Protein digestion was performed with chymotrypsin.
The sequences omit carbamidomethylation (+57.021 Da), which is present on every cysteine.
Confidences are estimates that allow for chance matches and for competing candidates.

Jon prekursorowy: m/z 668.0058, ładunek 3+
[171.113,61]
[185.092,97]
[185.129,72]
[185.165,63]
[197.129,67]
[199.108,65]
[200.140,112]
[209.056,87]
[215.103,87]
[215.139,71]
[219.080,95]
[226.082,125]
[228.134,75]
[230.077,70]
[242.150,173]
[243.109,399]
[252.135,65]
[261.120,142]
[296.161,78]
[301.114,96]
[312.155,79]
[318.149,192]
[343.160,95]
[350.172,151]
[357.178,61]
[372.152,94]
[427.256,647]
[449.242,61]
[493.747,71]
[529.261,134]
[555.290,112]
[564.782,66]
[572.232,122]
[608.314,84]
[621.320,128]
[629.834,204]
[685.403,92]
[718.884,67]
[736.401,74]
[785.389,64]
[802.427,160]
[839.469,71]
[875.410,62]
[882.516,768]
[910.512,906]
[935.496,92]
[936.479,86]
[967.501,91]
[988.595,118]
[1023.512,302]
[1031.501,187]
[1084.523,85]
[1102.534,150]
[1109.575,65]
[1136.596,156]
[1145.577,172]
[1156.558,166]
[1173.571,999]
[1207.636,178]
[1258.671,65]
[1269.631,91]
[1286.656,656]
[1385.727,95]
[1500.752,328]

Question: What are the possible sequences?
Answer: RKM[+15.9949]EQINDAALVDQLQN (firm, 99%)

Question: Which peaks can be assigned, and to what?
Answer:
243.109 → y2-H2O
261.120 → y2
301.114 → int. NDA
343.160 → int. IND
357.178 → y3-NH3
372.152 → int. NDAA
802.427 → b6
967.501 → b8-CH4SO
1031.501 → b8
1084.523 → b9-H2O
1102.534 → b9
1109.575 → b10-CH4SO
1145.577 → a10
1173.571 → b10
1269.631 → b11-NH3
1286.656 → b11
1385.727 → b12
1500.752 → b13

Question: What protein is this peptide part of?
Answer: Prion-like-(Q/N-rich)-domain-bearing protein (pqn-70, Q7JLH5), residues 171 to 187.

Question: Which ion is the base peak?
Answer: Assignment for m/z 1173.571: b10, i.e. the first 10 residues (RKMEQINDAA), charge 1+.

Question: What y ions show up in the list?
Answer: y2.

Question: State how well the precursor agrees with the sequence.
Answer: +0.3 ppm, based on a calculated m/z of 668.0056.